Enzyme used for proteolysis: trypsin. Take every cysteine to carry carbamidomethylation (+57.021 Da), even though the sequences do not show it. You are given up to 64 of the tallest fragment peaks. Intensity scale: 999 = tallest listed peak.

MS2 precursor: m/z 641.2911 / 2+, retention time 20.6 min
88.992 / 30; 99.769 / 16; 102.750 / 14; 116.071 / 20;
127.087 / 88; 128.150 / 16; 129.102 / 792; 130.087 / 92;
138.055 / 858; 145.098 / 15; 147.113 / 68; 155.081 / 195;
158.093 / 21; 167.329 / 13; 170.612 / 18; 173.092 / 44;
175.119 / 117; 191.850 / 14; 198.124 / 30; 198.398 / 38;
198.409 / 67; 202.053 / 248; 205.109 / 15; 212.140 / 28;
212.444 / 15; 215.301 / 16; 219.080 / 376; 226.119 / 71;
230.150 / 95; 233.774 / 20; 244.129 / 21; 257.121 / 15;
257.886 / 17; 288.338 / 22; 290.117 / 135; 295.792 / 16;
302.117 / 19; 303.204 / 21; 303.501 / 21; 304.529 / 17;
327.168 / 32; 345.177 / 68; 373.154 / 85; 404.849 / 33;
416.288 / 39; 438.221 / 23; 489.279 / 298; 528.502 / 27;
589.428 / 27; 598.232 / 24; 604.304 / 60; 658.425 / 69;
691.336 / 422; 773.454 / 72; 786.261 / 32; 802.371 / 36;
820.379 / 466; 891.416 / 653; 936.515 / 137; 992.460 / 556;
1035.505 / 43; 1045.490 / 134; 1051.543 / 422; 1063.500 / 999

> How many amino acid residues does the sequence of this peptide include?
Its length is 12 residues.

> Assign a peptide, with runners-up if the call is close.
AM(+15.99)ATAESDNSLR
Estimated confidence: 0.99
Other possibilities: none

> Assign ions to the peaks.
y1 (175.12); y4 (489.28); y5 (604.30); y6 (691.34); y7 (820.38); y8 (891.42); y9 (992.46); y10 (1063.50); b2 (219.08); b3 (290.12); y1-NH3 (158.09); y7-H2O (802.37); y10-H2O (1045.49); b2-CH4SO (155.08); b3-CH4SO (226.12); b4-CH4SO (327.17); b4-H2O (373.15); internal AT-CO (145.10); internal AT (173.09); internal ATA (244.13)
Probable second peptide in the scan: TKDYDKNLGVK [z=2] - y1 (147.11); b2 (230.15); y3 (303.20); b3 (345.18); y4 (416.29); y6 (658.43); y7 (773.45); y8 (936.52); b9 (1035.51); y9 (1051.54)